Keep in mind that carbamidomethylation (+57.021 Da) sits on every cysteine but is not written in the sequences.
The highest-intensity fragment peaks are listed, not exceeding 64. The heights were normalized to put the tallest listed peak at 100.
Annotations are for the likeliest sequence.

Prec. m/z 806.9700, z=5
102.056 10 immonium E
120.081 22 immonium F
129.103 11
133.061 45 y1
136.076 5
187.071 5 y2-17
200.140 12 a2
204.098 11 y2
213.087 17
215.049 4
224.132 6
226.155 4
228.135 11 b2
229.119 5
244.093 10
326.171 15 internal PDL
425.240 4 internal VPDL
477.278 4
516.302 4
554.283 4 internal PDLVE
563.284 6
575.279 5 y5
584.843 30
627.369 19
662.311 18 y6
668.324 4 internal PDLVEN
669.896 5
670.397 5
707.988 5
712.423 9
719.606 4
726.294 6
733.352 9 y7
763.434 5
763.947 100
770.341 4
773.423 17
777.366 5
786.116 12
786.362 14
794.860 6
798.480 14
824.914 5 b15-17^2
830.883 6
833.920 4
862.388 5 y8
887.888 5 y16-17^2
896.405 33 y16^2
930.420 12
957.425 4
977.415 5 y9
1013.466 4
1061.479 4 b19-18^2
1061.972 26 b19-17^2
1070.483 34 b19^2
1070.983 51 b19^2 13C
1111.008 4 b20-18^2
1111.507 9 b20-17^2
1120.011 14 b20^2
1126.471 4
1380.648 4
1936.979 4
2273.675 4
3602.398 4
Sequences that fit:
#1 QVLDSKAPKPEDIDEEDDDVPDLVENFDEASKNEAN with an M+1 precursor [75%]
#2 Q[Deamidated]VLDSKAPKPEDIDEEDDDVPDLVENFDEASKNEAN [15%]
Source protein: Transcription factor BTF3 homolog 4 (BTF3L4, Q96K17); Organism: Homo sapiens

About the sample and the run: The biological material was derived from Homo sapiens. The sample: strain: K562; material: cytoplasmic fraction; extract: total protein; method: nanoLC-MS/MS Q Exactive Plus, data-dependent. Fragmentation technique: HCD.